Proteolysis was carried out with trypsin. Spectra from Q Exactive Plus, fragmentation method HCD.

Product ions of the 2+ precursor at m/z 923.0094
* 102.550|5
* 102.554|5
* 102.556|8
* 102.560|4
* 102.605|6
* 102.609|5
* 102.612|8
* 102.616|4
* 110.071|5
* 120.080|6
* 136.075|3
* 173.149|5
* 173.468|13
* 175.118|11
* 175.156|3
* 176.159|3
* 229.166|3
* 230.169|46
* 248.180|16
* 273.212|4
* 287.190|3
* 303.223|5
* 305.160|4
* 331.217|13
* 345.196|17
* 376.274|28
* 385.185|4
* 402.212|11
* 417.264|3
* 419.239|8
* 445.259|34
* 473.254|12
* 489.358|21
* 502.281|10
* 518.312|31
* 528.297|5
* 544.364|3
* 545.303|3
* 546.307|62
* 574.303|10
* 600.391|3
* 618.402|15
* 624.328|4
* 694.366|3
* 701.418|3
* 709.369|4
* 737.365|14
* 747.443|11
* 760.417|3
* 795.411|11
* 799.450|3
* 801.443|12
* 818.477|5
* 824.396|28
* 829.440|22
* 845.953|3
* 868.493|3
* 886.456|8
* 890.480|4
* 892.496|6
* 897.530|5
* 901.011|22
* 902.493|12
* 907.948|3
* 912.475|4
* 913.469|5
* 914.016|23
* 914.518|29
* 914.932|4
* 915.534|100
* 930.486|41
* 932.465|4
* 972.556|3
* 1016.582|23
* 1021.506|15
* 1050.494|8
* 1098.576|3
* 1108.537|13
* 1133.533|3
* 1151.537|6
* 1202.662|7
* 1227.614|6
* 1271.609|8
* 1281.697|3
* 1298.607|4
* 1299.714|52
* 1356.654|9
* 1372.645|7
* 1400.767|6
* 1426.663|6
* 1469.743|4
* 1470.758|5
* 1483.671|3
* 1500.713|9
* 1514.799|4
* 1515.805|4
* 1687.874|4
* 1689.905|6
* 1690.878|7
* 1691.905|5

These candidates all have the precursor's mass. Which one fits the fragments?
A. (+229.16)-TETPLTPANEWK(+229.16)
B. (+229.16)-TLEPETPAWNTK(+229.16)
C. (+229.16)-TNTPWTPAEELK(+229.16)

C, peptide (+229.16)-TNTPWTPAEELK(+229.16).

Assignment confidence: very strong, 99%
Fragment annotation: [(230.169, "cleaved tag"), (303.223, "a1+"), (331.217, "b1+"), (376.274, "y1+"), (385.185, "internal TPW"), (417.264, "a2+"), (445.259, "b2+"), (489.358, "y2+"), (518.312, "a3+"), (528.297, "b3-H2O+"), (546.307, "b3+"), (600.391, "y3-H2O+"), (618.402, "y3+"), (747.443, "y4+"), (801.443, "a5+"), (818.477, "y5+"), (829.440, "b5+"), (897.530, "y6-H2O+"), (902.493, "a6+"), (912.475, "b6-H2O+"), (915.534, "y6+"), (930.486, "b6+"), (1016.582, "y7+"), (1098.576, "b8+"), (1202.662, "y8+"), (1227.614, "b9+"), (1281.697, "y9-H2O+"), (1299.714, "y9+"), (1356.654, "b10+"), (1400.767, "y10+"), (1469.743, "b11+"), (1470.758, "b11+ isotope"), (1514.799, "y11+"), (1515.805, "y11+ isotope")]